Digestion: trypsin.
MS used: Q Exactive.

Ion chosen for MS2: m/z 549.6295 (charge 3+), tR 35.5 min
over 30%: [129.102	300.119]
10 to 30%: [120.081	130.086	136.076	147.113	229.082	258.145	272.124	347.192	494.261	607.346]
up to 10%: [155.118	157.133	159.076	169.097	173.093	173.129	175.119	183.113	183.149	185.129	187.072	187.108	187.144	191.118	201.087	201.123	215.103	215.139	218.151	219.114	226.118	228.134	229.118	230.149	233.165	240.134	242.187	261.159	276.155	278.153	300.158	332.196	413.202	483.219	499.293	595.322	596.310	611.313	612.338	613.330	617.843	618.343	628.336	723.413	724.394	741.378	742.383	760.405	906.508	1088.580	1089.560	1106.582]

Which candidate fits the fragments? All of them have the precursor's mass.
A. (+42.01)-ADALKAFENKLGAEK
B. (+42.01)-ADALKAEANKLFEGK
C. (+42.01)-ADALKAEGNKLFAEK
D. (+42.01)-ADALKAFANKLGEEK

Candidate C. Matching b and y ions: 9 for A, 9 for B, 13 for C and 8 for D.

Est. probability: 0.99
Assignments: {"120.081": "immonium F", "129.102": "y1-H2O", "130.086": "y1-NH3", "147.113": "y1", "157.133": "internal AL-CO", "159.076": "internal DA-CO", "185.129": "internal AL", "187.072": "internal DA", "191.118": "internal FA-CO", "201.087": "a2", "219.114": "internal FA", "229.082": "b2", "233.165": "internal LF-CO", "242.187": "internal LK", "258.145": "y2-H2O", "261.159": "internal LF", "272.124": "a3", "276.155": "y2", "300.119": "b3", "300.158": "internal DAL", "332.196": "internal LFA", "347.192": "y3", "413.202": "b4", "494.261": "y4", "607.346": "y5", "612.338": "b6", "617.843": "y11++", "618.343": "y11++ isotope", "741.378": "b7", "906.508": "y8", "1088.580": "y10-H2O", "1089.560": "y10-NH3", "1106.582": "y10"}